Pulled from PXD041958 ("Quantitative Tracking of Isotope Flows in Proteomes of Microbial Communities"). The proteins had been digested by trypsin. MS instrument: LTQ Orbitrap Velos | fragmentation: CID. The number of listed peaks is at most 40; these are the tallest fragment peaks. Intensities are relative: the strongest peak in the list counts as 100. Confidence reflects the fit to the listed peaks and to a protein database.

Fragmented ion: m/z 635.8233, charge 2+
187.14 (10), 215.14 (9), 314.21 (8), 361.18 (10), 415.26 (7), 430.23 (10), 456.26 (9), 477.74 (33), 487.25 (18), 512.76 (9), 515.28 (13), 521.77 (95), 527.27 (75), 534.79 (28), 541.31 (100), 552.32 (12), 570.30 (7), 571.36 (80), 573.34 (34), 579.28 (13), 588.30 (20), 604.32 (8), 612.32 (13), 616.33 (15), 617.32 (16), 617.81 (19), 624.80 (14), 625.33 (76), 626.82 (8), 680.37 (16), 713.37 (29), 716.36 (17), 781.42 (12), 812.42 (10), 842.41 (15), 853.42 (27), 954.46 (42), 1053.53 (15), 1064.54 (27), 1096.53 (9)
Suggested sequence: IDSLEGESHKR
ID confidence: confident
Close rivals: nothing close
Modified residues: none | Molecular formula: C52H87N17O20 | Theoretical neutral mass: 1269.6313 Da | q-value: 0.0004 | Precursor neutral mass: 1269.632 Da
Peaks accounted for: 713.37 = y6, 842.41 = y7, 521.77 = y9++, 579.28 = y10++, 1096.53 = b10, 512.76 = y9-H2O++, 626.82 = precursor-H2O++